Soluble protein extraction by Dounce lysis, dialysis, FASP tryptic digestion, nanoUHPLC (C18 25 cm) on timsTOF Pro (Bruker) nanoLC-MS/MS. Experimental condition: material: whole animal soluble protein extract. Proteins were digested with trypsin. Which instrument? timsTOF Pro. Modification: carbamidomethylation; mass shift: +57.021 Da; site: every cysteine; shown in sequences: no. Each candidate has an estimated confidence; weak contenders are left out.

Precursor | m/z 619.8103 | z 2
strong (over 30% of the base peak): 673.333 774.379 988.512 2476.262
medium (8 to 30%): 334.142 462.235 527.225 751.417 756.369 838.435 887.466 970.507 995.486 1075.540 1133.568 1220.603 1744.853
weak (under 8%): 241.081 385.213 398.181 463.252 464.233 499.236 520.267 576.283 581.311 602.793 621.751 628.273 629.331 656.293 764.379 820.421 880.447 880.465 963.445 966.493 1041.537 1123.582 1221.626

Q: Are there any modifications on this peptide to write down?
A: Negative.

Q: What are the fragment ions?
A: 334.142 -> b3-H2O, 398.181 -> int. PNW, 462.235 -> y3, 527.225 -> int. PNWE, 576.283 -> y4, 673.333 -> y5, 756.369 -> y6-H2O, 774.379 -> y6, 887.466 -> y7, 963.445 -> b8, 970.507 -> y8-H2O, 988.512 -> y8, 1075.540 -> y9

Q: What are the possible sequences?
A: YSTITPNWEK, 0.99

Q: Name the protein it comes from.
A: Beta'-coat protein (B5AH80), residues 856 to 865.

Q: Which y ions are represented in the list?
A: y3, y4, y5, y6, y7, y8 and y9.

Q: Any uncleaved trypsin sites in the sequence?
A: Count: 0.